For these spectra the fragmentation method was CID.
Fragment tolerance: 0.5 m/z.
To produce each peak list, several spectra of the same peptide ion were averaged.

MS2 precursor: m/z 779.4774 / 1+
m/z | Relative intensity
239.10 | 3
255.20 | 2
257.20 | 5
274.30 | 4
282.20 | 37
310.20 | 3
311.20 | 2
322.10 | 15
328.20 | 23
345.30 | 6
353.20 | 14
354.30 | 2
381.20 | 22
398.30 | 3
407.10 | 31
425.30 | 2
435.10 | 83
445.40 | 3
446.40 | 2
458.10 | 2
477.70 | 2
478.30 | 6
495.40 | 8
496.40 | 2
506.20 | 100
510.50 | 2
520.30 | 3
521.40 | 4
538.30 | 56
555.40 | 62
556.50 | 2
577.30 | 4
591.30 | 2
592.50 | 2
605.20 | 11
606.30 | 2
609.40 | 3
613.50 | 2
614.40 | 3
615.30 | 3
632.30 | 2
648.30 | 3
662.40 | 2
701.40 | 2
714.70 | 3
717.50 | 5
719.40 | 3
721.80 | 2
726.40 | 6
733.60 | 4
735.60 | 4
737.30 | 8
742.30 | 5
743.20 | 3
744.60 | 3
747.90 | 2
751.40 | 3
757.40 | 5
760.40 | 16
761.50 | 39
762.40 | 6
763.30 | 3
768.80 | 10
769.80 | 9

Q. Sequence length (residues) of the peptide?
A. 7 amino acid residues.

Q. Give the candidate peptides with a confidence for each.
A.
* Q[-17.0265]IPIAVR, confident, 98%

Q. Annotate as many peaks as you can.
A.
m/z 555.40: y5
m/z 322.10: b3
m/z 435.10: b4
m/z 506.20: b5
m/z 605.20: b6
m/z 328.20: y3-NH3
m/z 538.30: y5-NH3
m/z 407.10: a4
m/z 761.50: precursor-H2O
m/z 556.50: y5 13C
m/z 606.30: b6 13C

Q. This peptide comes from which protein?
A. D-2-hydroxyglutarate dehydrogenase (ydiJ, P77748), residues 563 to 569.

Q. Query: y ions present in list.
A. y5.

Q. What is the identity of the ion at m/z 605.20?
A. m/z 605.20, ion b6, the first 6 residues (QIPIAV), charge 1+.

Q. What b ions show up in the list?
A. b3, b4, b5 and b6.